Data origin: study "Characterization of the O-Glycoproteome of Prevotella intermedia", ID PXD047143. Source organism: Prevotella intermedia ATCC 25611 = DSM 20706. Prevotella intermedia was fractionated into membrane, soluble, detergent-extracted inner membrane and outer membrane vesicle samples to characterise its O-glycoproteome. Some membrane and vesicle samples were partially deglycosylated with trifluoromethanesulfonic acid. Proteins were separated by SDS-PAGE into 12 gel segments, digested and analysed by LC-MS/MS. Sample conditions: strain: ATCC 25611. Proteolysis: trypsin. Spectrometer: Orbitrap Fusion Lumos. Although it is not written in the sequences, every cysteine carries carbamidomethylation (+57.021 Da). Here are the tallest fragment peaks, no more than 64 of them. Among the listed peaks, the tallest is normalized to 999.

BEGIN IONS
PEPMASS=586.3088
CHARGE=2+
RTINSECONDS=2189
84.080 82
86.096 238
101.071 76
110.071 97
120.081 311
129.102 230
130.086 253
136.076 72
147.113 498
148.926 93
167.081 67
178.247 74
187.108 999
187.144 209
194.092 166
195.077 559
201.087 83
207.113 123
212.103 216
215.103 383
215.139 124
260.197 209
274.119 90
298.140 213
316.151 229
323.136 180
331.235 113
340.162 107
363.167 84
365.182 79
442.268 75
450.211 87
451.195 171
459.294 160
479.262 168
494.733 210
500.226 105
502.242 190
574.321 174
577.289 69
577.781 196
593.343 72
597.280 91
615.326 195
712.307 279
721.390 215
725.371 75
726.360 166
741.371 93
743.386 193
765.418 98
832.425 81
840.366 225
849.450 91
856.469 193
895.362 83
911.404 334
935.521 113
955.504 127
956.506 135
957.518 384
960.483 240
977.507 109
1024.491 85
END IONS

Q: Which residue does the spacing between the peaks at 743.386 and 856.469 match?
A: Subtraction gives 113.083, which matches the residue mass of leucine or isoleucine (L/I) (113.084).

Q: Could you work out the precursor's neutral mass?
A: From (m/z − 1.00728) × 2 we get 1170.603 Da.

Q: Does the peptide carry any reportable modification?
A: Yes - dioxidation on W8.

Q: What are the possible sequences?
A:
1) DVTLQLHW[+31.9898]K: 0.90

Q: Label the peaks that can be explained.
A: 147.113 is y1 | 365.182 is y2 | 502.242 is y3 | 615.326 is y4 | 743.386 is y5 | 856.469 is y6 | 957.518 is y7 | 479.262 is y7(2+) | 215.103 is b2 | 316.151 is b3 | 129.102 is y1-H2O | 130.086 is y1-NH3 | 726.360 is y5-NH3 | 298.140 is b3-H2O | 187.108 is a2 | 442.268 is internal-VTLQ | 597.280 is internal-QLHW[+31.9898] | 84.080 is imm. K-NH3 | 86.096 is imm. L/I | 101.071 is imm. Q | 110.071 is imm. H

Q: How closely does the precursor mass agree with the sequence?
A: Error in ppm: -0.2 (calculated m/z 586.3089).

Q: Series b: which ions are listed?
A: b2 and b3.